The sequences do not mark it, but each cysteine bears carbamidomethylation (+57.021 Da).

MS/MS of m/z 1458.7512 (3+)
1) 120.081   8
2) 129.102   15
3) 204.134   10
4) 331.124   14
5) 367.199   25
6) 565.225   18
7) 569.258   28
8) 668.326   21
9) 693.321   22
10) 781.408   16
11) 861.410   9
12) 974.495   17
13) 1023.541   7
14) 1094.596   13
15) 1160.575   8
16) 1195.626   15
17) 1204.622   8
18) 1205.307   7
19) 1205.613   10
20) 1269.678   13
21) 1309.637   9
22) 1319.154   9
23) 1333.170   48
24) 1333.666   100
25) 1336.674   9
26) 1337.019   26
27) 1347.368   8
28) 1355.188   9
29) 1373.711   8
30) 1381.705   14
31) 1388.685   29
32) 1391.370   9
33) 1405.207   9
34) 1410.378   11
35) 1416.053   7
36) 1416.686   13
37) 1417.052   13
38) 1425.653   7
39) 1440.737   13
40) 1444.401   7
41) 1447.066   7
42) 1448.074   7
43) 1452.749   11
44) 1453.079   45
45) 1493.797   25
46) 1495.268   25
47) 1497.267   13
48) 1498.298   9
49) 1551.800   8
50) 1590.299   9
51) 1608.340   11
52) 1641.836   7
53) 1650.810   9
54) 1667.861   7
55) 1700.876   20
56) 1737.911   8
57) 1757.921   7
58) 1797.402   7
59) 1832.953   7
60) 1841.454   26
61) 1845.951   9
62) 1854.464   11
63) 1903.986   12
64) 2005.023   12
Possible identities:
1) FSTGGDKPAIWLDAGIHAREWVTQATALWTANKIVSDYGK (confidence 90%)
Mods: none; Error: +1.9 ppm; Bonds covered: 19 of 39; From protein: Carboxypeptidase A2 (CPA2, P48052); Stretches of unproven order: F1-D6, P8-A9, L12-D13, A14-V22, T23-Q24, A25-T26, N32-K33, S36-D37, G39-K40
Annotated peaks:
1) 120.081   8 (imm. F)
2) 129.102   15 (y1-18)
3) 204.134   10 (y2)
4) 331.124   14 (internal-TGGD)
5) 367.199   25 (y3)
6) 565.225   18 (b6)
7) 569.258   28 (y5)
8) 668.326   21 (y6)
9) 693.321   22 (b7)
10) 781.408   16 (y7)
11) 861.410   9 (b9)
12) 974.495   17 (b10)
13) 1023.541   7 (y9)
14) 1094.596   13 (y10)
15) 1160.575   8 (b11)
16) 1195.626   15 (y11)
17) 1204.622   8 (b22^2)
18) 1205.307   7 (?)
19) 1205.613   10 (?)
20) 1269.678   13 (?)
21) 1309.637   9 (?)
22) 1319.154   9 (b24^2)
23) 1333.170   48 (?)
24) 1333.666   100 (?)
25) 1336.674   9 (?)
26) 1337.019   26 (?)
27) 1347.368   8 (?)
28) 1355.188   9 (?)
29) 1373.711   8 (?)
30) 1381.705   14 (y12)
31) 1388.685   29 (b13)
32) 1391.370   9 (?)
33) 1405.207   9 (b26^2)
34) 1410.378   11 (?)
35) 1416.053   7 (?)
36) 1416.686   13 (?)
37) 1417.052   13 (?)
38) 1425.653   7 (?)
39) 1440.737   13 (b27^2)
40) 1444.401   7 (?)
41) 1447.066   7 (?)
42) 1448.074   7 (?)
43) 1452.749   11 (precursor-18^3)
44) 1453.079   45 (precursor-17^3)
45) 1493.797   25 (y27^2)
46) 1495.268   25 (?)
47) 1497.267   13 (b28^2)
48) 1498.298   9 (?)
49) 1551.800   8 (?)
50) 1590.299   9 (b29^2)
51) 1608.340   11 (?)
52) 1641.836   7 (?)
53) 1650.810   9 (?)
54) 1667.861   7 (b31-17^2)
55) 1700.876   20 (y30^2)
56) 1737.911   8 (y16)
57) 1757.921   7 (?)
58) 1797.402   7 (b33^2)
59) 1832.953   7 (y33-17^2)
60) 1841.454   26 (y33^2)
61) 1845.951   9 (?)
62) 1854.464   11 (?)
63) 1903.986   12 (?)
64) 2005.023   12 (?)

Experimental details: Sample: Homo sapiens. The protein sample was treated with trypsin for digestion. MS2 fragmentation method: HCD.